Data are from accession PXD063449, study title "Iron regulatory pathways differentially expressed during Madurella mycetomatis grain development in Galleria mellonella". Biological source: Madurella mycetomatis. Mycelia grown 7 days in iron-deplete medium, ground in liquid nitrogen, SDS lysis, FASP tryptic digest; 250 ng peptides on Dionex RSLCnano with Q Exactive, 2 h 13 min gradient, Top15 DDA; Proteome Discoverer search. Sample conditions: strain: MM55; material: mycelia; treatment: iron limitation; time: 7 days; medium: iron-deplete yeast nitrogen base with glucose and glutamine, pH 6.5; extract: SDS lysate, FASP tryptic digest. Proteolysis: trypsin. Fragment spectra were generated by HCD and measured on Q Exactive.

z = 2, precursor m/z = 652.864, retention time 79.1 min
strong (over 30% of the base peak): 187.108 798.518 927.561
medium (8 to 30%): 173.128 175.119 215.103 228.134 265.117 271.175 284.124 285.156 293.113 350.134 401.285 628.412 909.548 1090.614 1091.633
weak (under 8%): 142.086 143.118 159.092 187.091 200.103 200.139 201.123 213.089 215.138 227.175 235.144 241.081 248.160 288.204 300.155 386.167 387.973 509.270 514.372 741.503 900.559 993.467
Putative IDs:
- DVYEGINLLLR	0.99
Backbone bonds with an ion: 9 of 10
Protein: Pre-mRNA-splicing factor (MMYC01_203300, A0A175W7W8)
Position in protein: 652-662
Residues the ladder does not order: D1-V2
Assignments:
mz,ion
175.119,y1+
187.108,a2+
200.139,internal IN-CO
215.103,b2+
227.175,internal LL
228.134,internal IN
265.117,internal YE-CO
271.175,y2-NH3+
285.156,internal GIN
288.204,y2+
293.113,internal YE
300.155,internal EGI
350.134,internal YEG
401.285,y3+
514.372,y4+
628.412,y5+
741.503,y6+
798.518,y7+
909.548,y8-H2O+
927.561,y8+
1090.614,y9+